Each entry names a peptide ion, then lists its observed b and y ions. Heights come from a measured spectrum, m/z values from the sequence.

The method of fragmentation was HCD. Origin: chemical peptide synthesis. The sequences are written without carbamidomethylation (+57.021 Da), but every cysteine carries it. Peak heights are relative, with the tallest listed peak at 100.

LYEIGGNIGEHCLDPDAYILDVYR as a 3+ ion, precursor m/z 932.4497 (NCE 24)
175.119 4 y1;
277.155 45 b2;
406.197 53 b3;
437.251 7 y3;
519.281 7 b4;
552.278 9 y4;
576.303 3 b5;
612.817 22 y10^2;
665.362 20 y5;
672.306 2 b12^2;
747.367 3 b7;
778.446 16 y6;
786.362 13 b14^2;
860.451 4 b8;
875.417 4 y14^2;
892.401 6 b16^2;
927.920 7 b17^2;
939.938 2 y15^2;
941.509 16 y7;
968.449 16 y16^2;
1009.452 3 b18^2;
1012.546 11 y8;
1024.991 4 y17^2;
1065.994 2 b19^2;
1082.012 6 y18^2;
1110.523 19 y19^2;
1127.573 3 y9;
1139.034 100 y20^2;
1183.574 2 b11;
1195.576 45 y21^2;
1224.626 38 y10;
1260.097 51 y22^2;
1339.653 9 y11;
1341.629 10 y23^2;
1452.737 2 y12;
1571.716 9 b14;
1612.768 2 y13

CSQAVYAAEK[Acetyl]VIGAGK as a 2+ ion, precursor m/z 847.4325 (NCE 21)
147.113 3 y1;
204.134 16 y2;
248.070 5 b2;
275.171 7 y3;
332.193 29 y4;
376.129 13 b3;
445.277 18 y5;
447.166 34 b4;
544.345 7 y6;
546.234 44 b5;
709.297 15 b6;
714.451 9 y7;
723.901 8 y14^2;
780.334 12 b7;
843.493 15 y8;
851.372 7 b8;
914.531 28 y9;
980.414 5 b9;
985.568 37 y10;
1148.631 100 y11;
1150.520 7 b10;
1247.699 28 y12;
1249.588 11 b11;
1318.737 17 y13;
1362.672 11 b12;
1419.694 5 b13;
1446.795 5 y14;
1490.731 8 b14

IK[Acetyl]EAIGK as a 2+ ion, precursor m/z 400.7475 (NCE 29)
147.113 14 y1;
204.134 56 y2;
284.197 30 b2;
317.218 25 y3;
344.205 13 y6^2;
388.255 26 y4;
413.239 15 b3;
484.277 28 b4;
517.298 67 y5;
597.361 1 b5;
687.404 100 y6

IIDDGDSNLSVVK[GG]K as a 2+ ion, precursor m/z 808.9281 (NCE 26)
147.113 19 y1;
227.175 34 b2;
342.202 18 b3;
389.251 38 y2;
457.229 12 b4;
488.319 35 y3;
580.817 5 y10^2;
587.388 10 y4;
629.278 5 b6;
638.331 11 y11^2;
674.420 50 y5;
695.844 57 y12^2;
752.386 45 y13^2;
787.504 13 y6;
830.353 7 b8;
901.547 16 y7;
943.437 18 b9;
988.579 34 y8;
1103.605 17 y9;
1129.537 5 b11;
1160.627 33 y10;
1275.654 28 y11;
1390.681 100 y12;
1470.743 6 b13

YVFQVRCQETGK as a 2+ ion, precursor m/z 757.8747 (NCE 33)
147.113 28 y1;
204.134 60 y2;
263.139 75 b2;
305.182 65 y3;
410.207 11 b3;
434.225 12 y4;
489.245 1 y8^2;
538.266 9 b4;
541.266 2 b8^2;
553.275 12 y9^2;
562.283 3 y5;
605.787 4 b9^2;
626.809 100 y10^2;
637.334 4 b5;
656.311 2 b10^2;
676.343 30 y11^2;
722.314 10 y6;
793.436 12 b6;
878.415 30 y7;
953.466 4 b7;
977.483 30 y8;
1081.525 12 b8;
1105.542 30 y9;
1210.567 45 b9;
1252.610 75 y10;
1311.615 17 b10;
1351.679 5 y11;
1368.636 14 b11

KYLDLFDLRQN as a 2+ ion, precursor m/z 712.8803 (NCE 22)
261.119 12 y2;
292.166 28 b2;
405.250 19 b3;
417.220 18 y3;
520.277 52 b4;
530.305 100 y4;
633.361 32 b5;
645.331 25 y5;
646.854 37 b10^2;
648.833 9 y10^2;
780.429 20 b6;
792.400 53 y6;
895.456 86 b7;
905.484 67 y7;
1008.540 10 b8;
1020.511 46 y8;
1133.595 62 y9;
1164.641 11 b9;
1296.658 60 y10

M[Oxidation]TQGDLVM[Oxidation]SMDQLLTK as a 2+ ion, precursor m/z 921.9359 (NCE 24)
147.113 19 y1;
248.160 67 y2;
249.090 32 b2;
361.245 46 y3;
377.149 38 b3;
434.170 7 b4;
549.197 32 b5;
602.387 7 y5;
662.281 17 b6;
717.414 32 y6;
761.350 38 b7;
797.894 37 y14^2;
908.385 20 b8;
935.487 68 y8;
1082.522 100 y9;
1181.590 67 y10;
1294.675 20 y11;
1466.723 36 y13

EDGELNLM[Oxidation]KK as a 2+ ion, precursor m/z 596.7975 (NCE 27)
147.113 13 y1;
245.077 15 b2;
302.098 15 b3;
381.731 10 y6^2;
431.141 16 b4;
446.252 8 y7^2;
474.763 24 y8^2;
532.276 14 y9^2;
544.225 7 b5;
649.370 100 y5;
762.454 78 y6;
891.497 11 y7;
948.518 31 y8;
1046.482 2 b9;
1063.545 6 y9